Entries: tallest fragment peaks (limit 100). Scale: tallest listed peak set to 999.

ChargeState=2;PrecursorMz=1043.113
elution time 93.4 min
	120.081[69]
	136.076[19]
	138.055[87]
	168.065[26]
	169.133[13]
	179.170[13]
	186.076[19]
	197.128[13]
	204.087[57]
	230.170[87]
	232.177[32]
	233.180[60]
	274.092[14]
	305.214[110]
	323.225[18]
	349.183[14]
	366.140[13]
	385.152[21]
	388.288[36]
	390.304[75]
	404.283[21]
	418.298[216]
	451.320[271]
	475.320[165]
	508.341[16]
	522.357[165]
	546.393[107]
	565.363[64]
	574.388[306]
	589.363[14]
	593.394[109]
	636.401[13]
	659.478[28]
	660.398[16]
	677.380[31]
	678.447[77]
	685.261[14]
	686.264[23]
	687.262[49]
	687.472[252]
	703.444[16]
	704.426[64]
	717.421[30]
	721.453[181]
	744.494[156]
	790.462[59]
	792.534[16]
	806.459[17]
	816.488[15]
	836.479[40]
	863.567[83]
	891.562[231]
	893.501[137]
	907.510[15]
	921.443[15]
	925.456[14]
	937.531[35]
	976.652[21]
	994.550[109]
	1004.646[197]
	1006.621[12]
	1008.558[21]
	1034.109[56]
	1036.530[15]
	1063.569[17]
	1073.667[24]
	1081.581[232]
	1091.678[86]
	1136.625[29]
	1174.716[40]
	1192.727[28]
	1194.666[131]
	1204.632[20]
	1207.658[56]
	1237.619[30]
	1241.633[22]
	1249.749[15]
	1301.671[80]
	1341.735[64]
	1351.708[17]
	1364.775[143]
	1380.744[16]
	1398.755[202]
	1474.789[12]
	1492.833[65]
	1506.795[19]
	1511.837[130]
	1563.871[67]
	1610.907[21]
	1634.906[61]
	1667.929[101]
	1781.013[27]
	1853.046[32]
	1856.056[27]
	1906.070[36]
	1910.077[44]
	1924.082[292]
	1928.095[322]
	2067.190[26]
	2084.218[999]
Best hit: (+304.21)-LGVLGFLSTGDQAAK(+304.21)
Probability correct: 99%
Also possible: none close
Modified residues: a TMTpro tag on the N-terminus and a TMTpro tag on K15 | Matched intensity: 59% | Bonds covered: 14 of 14 | Neutral mass: 2084.211 Da | Stretches of unproven order: none
Annotated peaks: 451.32 (y1), 522.36 (y2), 593.39 (y3), 721.45 (y4), 836.48 (y5), 893.50 (y6), 994.55 (y7), 1081.58 (y8), 1194.67 (y9), 1341.74 (y10), 1398.76 (y11), 1511.84 (y12), 1610.91 (y13), 1667.93 (y14), 418.30 (b1), 475.32 (b2), 574.39 (b3), 687.47 (b4), 744.49 (b5), 891.56 (b6), 1004.65 (b7), 1091.68 (b8), 1192.73 (b9), 1249.75 (b10), 1364.78 (b11), 1492.83 (b12), 1563.87 (b13), 1634.91 (b14), 703.44 (y4-H2O), 704.43 (y4-NH3), 1063.57 (y8-H2O), 1380.74 (y11-H2O), 1073.67 (b8-H2O), 1174.72 (b9-H2O), 390.30 (a1), 546.39 (a3), 659.48 (a4), 863.57 (a6), 976.65 (a7), 1034.11 (parent-H2O++), 120.08 (imm F), 305.21 (intact tag)

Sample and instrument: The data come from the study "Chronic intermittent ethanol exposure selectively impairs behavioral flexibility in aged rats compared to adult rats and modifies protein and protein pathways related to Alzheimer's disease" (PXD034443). Sample from Rattus norvegicus. Conditions of this sample: material: hippocampus; time: aged (70 weeks old at start); tmt mix: ethanol gavage and water gavage rats; fraction: 22. The peptides come from proteins digested with trypsin. Data acquired on Q Exactive HF.